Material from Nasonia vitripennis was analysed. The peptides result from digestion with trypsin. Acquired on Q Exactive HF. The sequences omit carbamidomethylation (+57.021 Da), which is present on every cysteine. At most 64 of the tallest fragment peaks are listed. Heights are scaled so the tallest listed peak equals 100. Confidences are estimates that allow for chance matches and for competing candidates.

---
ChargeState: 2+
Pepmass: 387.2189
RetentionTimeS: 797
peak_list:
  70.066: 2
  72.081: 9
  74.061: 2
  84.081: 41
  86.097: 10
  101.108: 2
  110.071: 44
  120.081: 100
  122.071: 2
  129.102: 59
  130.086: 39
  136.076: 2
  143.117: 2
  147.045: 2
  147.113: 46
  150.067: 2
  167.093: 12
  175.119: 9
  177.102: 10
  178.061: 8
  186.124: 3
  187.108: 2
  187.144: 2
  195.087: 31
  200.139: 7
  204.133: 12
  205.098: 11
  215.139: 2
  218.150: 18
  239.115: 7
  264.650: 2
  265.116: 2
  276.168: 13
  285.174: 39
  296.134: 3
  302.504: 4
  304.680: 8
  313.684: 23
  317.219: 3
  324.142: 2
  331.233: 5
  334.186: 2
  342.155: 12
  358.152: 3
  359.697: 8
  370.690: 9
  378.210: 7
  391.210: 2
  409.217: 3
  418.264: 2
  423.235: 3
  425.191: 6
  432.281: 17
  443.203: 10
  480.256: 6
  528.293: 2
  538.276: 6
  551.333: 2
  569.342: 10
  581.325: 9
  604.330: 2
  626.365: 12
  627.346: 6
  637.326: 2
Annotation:
74.06	immonium T
84.08	immonium K-NH3
86.10	immonium L/I
101.11	immonium K
110.07	immonium H
120.08	immonium F
129.10	y1-H2O
130.09	y1-NH3
147.11	y1
177.10	a2
187.14	TI-CO internal
200.14	y2-H2O
205.10	b2
215.14	TI internal
218.15	y2
239.12	HT internal
276.17	y5-H2O²⁺
285.17	y5²⁺
296.13	GHT internal
304.68	y6-H2O²⁺
313.68	y6²⁺
324.14	b3-H2O
331.23	y3
342.16	b3
378.21	parent-H2O²⁺
409.22	GHTI internal
423.24	HTIA internal
425.19	b4-H2O
432.28	y4
443.20	b4
538.28	b5-H2O
551.33	y5-H2O
569.34	y5
626.37	y6
Top candidate: FGHTIAK
Confidence: almost certain, 99%
Elemental formula: C36H56N10O9 | Monoisotopic mass: 772.4232 Da | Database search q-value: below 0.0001 | Precursor neutral mass: 772.423 Da
Likely interfering peptide: GHYTIGK, 2+, precursor 388.21. Ions: b2 195.09, y2 204.13, y3 317.22, b3 358.15, y4 418.26, y5 581.33